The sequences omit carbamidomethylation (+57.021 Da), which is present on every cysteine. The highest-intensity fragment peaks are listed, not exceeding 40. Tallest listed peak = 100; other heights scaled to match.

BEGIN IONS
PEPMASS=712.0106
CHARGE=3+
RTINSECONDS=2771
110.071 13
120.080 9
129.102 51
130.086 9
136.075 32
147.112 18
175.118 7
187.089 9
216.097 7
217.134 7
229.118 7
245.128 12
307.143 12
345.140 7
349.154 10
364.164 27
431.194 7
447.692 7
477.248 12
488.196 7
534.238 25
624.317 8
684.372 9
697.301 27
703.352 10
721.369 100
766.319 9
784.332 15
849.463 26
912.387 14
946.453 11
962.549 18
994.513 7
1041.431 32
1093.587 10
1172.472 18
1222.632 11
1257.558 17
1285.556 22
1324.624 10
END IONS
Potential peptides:
1. M(+15.99)IGS(-18.01)FYSQEMLKPFIGCK [0.45]
2. M(+15.99)IGSFYS(-18.01)QEMLKPFIGCK [0.25]
These differ only in where the modification sits.
Annotation for the first candidate:
147.112	y1
307.143	y2
364.164	y3
477.248	y4
624.317	y5
721.369	y6
849.463	y7
962.549	y8
1093.587	y9
1222.632	y10
534.238	b5
697.301	b6
784.332	b7
912.387	b8
1041.431	b9
1172.472	b10
1285.556	b11
129.102	y1-H2O
130.086	y1-NH3
766.319	b7-H2O
1257.558	a11
216.097	internal SQ
217.134	internal PF-CO
245.128	internal PF
345.140	internal SQE
120.080	imm F
136.075	imm Y

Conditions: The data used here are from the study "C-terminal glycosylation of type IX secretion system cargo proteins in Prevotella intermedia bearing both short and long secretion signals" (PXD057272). Material from Prevotella intermedia ATCC 25611 = DSM 20706 was analysed. Sample details: strain: ATCC 25611; medium: brain-heart infusion and tryptic soy broth with hemin, vitamin K and cysteine; time: 24 h growth. For digestion, trypsin was used. Tandem mass spectra were obtained on Orbitrap Fusion Lumos.